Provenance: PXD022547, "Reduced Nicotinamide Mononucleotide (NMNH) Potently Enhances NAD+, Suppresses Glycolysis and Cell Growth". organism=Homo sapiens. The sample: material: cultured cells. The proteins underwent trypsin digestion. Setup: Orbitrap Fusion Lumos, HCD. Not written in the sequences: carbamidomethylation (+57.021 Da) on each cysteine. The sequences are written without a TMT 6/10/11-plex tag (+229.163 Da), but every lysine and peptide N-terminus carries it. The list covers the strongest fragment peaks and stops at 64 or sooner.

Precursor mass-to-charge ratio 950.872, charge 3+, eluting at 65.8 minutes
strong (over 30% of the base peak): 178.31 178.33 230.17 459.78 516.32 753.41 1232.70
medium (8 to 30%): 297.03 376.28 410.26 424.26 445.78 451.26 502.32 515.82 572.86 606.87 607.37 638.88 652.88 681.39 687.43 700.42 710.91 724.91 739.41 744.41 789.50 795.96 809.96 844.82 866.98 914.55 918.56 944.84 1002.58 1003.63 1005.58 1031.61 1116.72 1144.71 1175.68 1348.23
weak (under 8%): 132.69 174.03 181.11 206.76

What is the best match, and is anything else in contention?
1) HRPQVAIICGSGLGGLTDKLTQA, 0.99

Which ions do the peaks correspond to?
{"y5+": 789.50, "y7+": 1005.58, "y9+": 1175.68, "y10+": 1232.70, "b5++": 424.26, "b6+": 918.56, "b6++": 459.78, "b7++": 516.32, "b8+": 1144.71, "b8++": 572.86, "b9++": 652.88, "b10++": 681.39, "b11++": 724.91, "b12++": 753.41, "b13++": 809.96, "b15++": 866.98, "b6-NH3++": 451.26, "b12-H2O++": 744.41, "a8+": 1116.72, "LTDK internal": 687.43, "cleaved tag": 230.17}

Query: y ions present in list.
y5, y7, y9 and y10.